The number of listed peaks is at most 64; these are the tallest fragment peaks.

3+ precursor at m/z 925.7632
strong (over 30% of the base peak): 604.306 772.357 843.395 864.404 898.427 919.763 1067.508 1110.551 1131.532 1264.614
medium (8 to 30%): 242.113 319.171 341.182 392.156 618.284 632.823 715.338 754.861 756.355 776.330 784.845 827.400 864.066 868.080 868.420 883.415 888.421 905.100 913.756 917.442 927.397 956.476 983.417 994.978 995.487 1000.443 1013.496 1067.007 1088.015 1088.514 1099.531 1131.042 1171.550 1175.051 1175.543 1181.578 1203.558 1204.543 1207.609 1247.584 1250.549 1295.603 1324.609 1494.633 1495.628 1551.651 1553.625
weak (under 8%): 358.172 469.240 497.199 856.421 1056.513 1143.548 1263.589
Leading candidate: QGPSGSSGERGPP(+15.99)GP(+15.99)MGPPGLAGPP(+15.99)GESGR
ID confidence: speculative
Other possibilities: QGPSGSSGERGPP(+15.99)GPM(+15.99)GPPGLAGPP(+15.99)GESGR (speculative)
The doubt is over which residue is modified.
Assignments (top candidate):
  319.171 y3
  618.284 y6
  715.338 y7
  358.172 y7(2+)
  772.357 y8
  843.395 y9
  956.476 y10
  1013.496 y11
  1110.551 y12
  1207.609 y13
  604.306 y13(2+)
  632.823 y14(2+)
  754.861 y16(2+)
  888.421 y19(2+)
  994.978 y21(2+)
  1088.015 y23(2+)
  1131.532 y24(2+)
  1175.051 y25(2+)
  1203.558 y26(2+)
  1295.603 y28(2+)
  864.066 y28(3+)
  1000.443 b11
  784.845 b17(2+)
  995.487 y11-H2O
  497.199 b6-NH3
  983.417 b11-NH3
  1250.549 b14-NH3
  1494.633 b16-NH3
  1551.651 b17-NH3
  776.330 b17-NH3(2+)
  919.763 parent-H2O(3+)
  242.113 int(GPS)
  864.404 y28(3+) 13C
  1088.514 y23(2+) 13C
  1175.543 y25(2+) 13C
  1495.628 b16-NH3 13C

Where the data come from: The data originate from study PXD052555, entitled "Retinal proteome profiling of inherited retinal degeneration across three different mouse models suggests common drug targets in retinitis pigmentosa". The sample analysed here came from Mus musculus. Recorded for this sample: material: retina; genotype: Pde6b rd10 homozygous; health: retinitis pigmentosa model; time: postnatal day 38; setting: dark rearing to postnatal day 28, then cyclic light rearing for 9 days; sex: female. Digestion was done with trypsin. Acquired on Q Exactive with HCD.